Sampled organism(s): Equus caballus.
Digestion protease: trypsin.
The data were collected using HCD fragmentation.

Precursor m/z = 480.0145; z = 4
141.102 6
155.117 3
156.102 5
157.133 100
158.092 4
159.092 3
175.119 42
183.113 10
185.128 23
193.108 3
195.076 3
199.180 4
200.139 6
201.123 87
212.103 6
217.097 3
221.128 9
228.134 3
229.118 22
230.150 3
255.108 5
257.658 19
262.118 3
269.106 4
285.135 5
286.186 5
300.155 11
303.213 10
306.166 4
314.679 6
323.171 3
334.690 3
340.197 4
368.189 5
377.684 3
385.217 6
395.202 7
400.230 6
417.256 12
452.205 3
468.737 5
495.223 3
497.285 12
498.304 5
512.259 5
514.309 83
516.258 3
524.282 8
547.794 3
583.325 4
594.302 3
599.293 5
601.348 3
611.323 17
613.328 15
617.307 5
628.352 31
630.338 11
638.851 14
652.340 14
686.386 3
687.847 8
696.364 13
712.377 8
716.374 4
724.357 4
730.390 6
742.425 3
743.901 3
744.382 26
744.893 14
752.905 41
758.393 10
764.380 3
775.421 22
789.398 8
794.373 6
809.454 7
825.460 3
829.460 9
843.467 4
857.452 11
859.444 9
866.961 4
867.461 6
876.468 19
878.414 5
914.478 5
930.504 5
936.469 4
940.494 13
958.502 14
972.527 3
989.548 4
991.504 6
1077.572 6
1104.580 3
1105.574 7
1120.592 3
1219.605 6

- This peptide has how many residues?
  The peptide has 16 residues.

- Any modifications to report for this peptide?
  No, none to report.

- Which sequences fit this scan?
    ALDLLDRMLTFNPNKR (confident, 99%)

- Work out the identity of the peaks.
  157.133 -> a(2), 201.123 -> int LD-CO, 514.309 -> y(4), 175.119 -> y(1), 752.905 -> y(12)++, 628.352 -> y(5), 185.128 -> b(2), 775.421 -> y(6), 229.118 -> int LD, 257.658 -> y(4)++, 876.468 -> y(7), 611.323 -> y(5)-NH3, 638.851 -> y(10)++, 696.364 -> y(11)++, 417.256 -> y(3), 497.285 -> y(4)-NH3, 630.338 -> y(10)-NH3++, 300.155 -> b(3), 758.393 -> y(6)-NH3, 303.213 -> y(2), 859.444 -> y(7)-NH3, 687.847 -> y(11)-NH3++, 809.454 -> y(13)++, 385.217 -> int LDR, 314.679 -> y(5)++, 212.103 -> int NP, 867.461 -> y(14)++ M+1, 400.230 -> y(3)-NH3, 286.186 -> y(2)-NH3, 498.304 -> int LLDR, 158.092 -> y(1)-NH3, 866.961 -> y(14)++, 306.166 -> y(5)-NH3++, 989.548 -> y(8), 340.197 -> int PNK, 516.258 -> int LDRM, 1120.592 -> y(9), 262.118 -> int FN, 743.901 -> y(12)-H2O++, 972.527 -> y(8)-NH3

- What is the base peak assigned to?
  The m/z 157.133 peak is a(2), meaning the first 2 residues (AL), charge 1+, minus CO.